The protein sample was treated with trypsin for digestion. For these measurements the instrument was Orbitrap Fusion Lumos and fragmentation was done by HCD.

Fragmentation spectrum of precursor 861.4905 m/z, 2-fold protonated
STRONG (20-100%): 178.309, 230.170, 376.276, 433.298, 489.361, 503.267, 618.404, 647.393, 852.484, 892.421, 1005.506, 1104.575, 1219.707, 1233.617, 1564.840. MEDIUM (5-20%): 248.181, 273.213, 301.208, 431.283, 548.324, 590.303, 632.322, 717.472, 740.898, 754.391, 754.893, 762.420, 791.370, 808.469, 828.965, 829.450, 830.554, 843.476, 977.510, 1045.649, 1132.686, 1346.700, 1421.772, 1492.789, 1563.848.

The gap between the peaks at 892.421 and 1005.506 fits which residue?
A gap of 113.085 fits leucine or isoleucine (L/I), residue mass 113.084.

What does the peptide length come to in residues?
The peptide is 13 residues long.

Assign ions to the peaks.
230.170 (tag ion), 273.213 (a1), 301.208 (b1), 376.276 (y1), 489.361 (y2), 503.267 (b3), 590.303 (b4), 618.404 (y3), 717.472 (y4), 791.370 (b7), 830.554 (y5), 852.484 (precursor-H2O++), 892.421 (b8), 977.510 (a9), 1005.506 (b9), 1045.649 (y8), 1104.575 (b10), 1132.686 (y9), 1219.707 (y10), 1233.617 (b11), 1346.700 (b12), 1421.772 (y12)

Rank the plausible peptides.
(+229.16)-ASDSSGGTLVEIK(+229.16) (99%)